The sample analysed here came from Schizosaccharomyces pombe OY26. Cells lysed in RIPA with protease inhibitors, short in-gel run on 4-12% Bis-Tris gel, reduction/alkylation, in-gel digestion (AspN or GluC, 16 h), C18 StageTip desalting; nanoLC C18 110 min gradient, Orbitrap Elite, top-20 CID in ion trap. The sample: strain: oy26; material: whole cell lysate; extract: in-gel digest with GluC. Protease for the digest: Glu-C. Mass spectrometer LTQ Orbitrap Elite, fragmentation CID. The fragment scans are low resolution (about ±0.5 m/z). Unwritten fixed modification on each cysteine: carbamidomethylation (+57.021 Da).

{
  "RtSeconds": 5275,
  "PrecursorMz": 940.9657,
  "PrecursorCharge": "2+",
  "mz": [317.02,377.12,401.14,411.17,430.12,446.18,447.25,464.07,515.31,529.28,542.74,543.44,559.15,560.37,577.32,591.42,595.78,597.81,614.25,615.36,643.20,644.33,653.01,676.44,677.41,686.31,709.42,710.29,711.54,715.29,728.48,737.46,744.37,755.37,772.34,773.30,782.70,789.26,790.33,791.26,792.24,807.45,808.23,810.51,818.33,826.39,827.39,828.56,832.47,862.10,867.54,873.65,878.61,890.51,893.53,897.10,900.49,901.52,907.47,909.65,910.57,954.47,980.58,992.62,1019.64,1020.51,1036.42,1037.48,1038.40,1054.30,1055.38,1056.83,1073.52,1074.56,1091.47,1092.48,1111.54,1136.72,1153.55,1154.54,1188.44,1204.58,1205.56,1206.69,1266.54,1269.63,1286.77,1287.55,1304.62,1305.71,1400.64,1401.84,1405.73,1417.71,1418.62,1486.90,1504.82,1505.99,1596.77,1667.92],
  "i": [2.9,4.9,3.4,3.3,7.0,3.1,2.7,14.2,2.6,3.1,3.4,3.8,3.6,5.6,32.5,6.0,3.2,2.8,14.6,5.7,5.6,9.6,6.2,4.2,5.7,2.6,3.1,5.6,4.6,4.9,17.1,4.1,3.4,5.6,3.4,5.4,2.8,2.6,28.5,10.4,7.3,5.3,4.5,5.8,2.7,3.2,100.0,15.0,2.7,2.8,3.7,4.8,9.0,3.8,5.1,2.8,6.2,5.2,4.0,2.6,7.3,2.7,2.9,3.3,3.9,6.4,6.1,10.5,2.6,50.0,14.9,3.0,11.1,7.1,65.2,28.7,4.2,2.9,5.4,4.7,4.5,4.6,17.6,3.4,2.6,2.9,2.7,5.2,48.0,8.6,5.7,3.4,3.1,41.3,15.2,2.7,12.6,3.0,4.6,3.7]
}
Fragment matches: 377.12 -> y3 | 464.07 -> y4 | 577.32 -> y5 | 790.33 -> y7 | 1054.30 -> y9 | 1153.55 -> y10 | 1266.54 -> y11 | 755.37 -> y13(2+) | 1596.77 -> y14 | 728.48 -> b7 | 827.39 -> b8 | 1091.47 -> b10 | 1205.56 -> b11 | 1304.62 -> b12 | 1417.71 -> b13 | 1504.82 -> b14 | 446.18 -> y4-H2O | 559.15 -> y5-H2O | 772.34 -> y7-H2O | 773.30 -> y7-NH3 | 1036.42 -> y9-H2O | 1037.48 -> y9-NH3 | 710.29 -> b7-H2O | 1073.52 -> b10-H2O | 1188.44 -> b11-NH3 | 1287.55 -> b12-NH3 | 1400.64 -> b13-NH3 | 900.49 -> a9 | 791.26 -> y7+i | 828.56 -> b8+i | 1038.40 -> y9-NH3+i | 1055.38 -> y9+i | 1092.48 -> b10+i | 1154.54 -> y10+i | 1206.69 -> b11+i | 1305.71 -> b12+i | 1401.84 -> b13-NH3+i | 1418.62 -> b13+i | 1505.99 -> b14+i
Top candidate: NVASDKLVTYNVLSNDE (confident, 99%)
Modified residues: none
Molecular formula: C80H129N21O31
Theoretical neutral mass: 1879.9163 Da
Mass error: +0.3 ppm
Protein's organism: Schizosaccharomyces pombe